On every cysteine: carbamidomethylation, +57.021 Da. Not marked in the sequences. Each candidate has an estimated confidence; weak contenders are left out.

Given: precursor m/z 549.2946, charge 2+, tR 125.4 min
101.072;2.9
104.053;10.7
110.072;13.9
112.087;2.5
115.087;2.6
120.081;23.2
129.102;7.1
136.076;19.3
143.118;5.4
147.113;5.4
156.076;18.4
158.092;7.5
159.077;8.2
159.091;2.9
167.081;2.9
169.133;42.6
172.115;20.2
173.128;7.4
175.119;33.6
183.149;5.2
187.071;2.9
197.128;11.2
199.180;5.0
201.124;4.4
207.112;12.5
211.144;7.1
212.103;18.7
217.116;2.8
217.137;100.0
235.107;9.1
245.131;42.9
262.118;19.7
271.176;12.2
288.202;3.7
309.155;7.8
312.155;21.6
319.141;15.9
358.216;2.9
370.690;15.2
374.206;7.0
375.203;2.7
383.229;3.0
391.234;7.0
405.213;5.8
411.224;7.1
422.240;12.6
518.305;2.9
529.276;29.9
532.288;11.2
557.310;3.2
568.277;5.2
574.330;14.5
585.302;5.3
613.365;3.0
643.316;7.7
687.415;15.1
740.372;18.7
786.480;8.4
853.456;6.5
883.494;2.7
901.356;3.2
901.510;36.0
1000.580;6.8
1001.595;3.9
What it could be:
1) MILPNPLYH (prob. 99%)
Modifications: none | Chemical formula: C52H80N12O12S | Share of listed intensity explained: 43% | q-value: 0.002 | Taxon: Homo sapiens | Measured neutral mass: 1096.575 Da | Termini: one end was not made by the enzyme
Fragment assignments:
217.137,a2
245.131,b2
529.276,y4
136.076,immonium Y
740.372,y6
156.076,y1
319.141,y2
370.690,y6++
110.072,immonium H
422.240,internal-LPNP
104.053,immonium M
309.155,internal-PNP
643.316,y5
374.206,internal-PLY
853.456,y7
585.302,internal-PNPLY
358.216,b3

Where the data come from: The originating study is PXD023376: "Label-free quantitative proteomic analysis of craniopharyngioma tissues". Sample from Homo sapiens. Proteins were subjected to digestion with trypsin. Instrument: Q Exactive Plus, HCD.